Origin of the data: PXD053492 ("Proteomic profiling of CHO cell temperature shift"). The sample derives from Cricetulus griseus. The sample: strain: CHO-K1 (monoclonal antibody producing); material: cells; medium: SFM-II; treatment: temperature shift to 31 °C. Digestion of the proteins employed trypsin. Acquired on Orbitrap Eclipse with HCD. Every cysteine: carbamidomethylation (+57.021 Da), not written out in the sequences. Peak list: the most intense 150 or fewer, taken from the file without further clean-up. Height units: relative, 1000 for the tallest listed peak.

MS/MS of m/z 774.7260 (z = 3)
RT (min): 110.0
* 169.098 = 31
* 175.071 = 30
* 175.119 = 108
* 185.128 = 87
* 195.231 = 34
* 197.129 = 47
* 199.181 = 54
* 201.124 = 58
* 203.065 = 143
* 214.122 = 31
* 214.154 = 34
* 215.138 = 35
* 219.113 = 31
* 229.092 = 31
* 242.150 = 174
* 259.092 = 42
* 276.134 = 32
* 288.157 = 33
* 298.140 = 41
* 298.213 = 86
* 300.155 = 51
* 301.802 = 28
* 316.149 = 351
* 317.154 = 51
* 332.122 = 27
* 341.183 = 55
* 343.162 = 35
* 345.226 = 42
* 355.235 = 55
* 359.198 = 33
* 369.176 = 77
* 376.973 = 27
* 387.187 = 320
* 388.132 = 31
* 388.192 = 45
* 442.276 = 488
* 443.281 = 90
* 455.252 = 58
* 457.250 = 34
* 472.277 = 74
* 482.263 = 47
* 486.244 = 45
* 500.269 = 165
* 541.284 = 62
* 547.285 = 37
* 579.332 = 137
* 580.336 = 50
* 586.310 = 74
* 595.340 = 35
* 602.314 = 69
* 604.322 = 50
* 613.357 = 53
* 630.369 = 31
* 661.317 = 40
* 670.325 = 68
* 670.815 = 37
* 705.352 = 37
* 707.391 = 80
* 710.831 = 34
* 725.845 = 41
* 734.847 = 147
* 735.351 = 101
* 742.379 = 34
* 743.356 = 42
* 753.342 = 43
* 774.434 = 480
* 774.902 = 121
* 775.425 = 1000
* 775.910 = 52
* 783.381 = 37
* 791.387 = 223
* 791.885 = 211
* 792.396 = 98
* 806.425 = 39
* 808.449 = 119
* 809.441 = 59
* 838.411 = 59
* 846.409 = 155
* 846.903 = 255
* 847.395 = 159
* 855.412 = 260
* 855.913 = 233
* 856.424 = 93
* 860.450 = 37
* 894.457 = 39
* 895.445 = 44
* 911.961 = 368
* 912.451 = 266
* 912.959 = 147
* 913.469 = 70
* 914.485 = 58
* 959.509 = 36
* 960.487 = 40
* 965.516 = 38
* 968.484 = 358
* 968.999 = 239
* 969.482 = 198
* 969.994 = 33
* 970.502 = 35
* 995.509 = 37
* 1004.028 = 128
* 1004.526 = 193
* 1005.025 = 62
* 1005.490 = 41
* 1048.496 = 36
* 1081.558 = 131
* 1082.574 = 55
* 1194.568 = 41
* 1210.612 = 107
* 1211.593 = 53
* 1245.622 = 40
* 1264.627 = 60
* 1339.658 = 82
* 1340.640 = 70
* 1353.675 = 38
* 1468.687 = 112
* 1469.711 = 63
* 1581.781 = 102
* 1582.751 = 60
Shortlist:
* SDLALLQLEEELCTQHPGLR 99%
Mods: only the fixed ones
Chemical formula: C99H164N28O34S
Intensity explained: 58%
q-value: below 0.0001
What each peak is:
442.276 → y_4
911.961 → y_15(2+)
968.484 → y_8
316.149 → b_3
387.187 → b_4
855.412 → y_14(2+)
846.903 → y_14-NH3(2+)
855.913 → y_14(2+) 13C
791.387 → y_13(2+)
791.885 → y_13(2+) 13C
969.482 → y_8 13C
1004.526 → y_17(2+) 13C
242.150 → internal LQ
500.269 → b_5
846.409 → y_14-H2O(2+)
734.847 → y_12(2+)
203.065 → b_2
579.332 → y_5
1081.558 → y_9
1004.028 → y_17(2+)
808.449 → y_7
1468.687 → y_12
175.119 → y_1
1210.612 → y_10
1581.781 → y_13
735.351 → y_12(2+) 13C
443.281 → y_4 13C
185.128 → internal LA
298.213 → internal LAL
1339.658 → y_11
707.391 → y_6
369.176 → b_4-H2O
472.277 → a_5
670.325 → y_11(2+)
1005.025 → y_17(2+) 13C2
541.284 → y_9(2+)
355.235 → internal LLQ
613.357 → b_6
317.154 → b_3 13C
300.155 → internal DLA
580.336 → y_5 13C
482.263 → b_5-H2O
388.192 → b_4 13C
259.092 → internal EE
345.226 → y_3
725.845 → y_12-H2O(2+)
298.140 → b_3-H2O
661.317 → y_11-H2O(2+)
965.516 → b_9-H2O
995.509 → y_17-NH3(2+)
959.509 → y_16-H2O(2+)
595.340 → b_6-H2O
214.154 → internal LQ-CO
288.157 → a_3
175.071 → a_2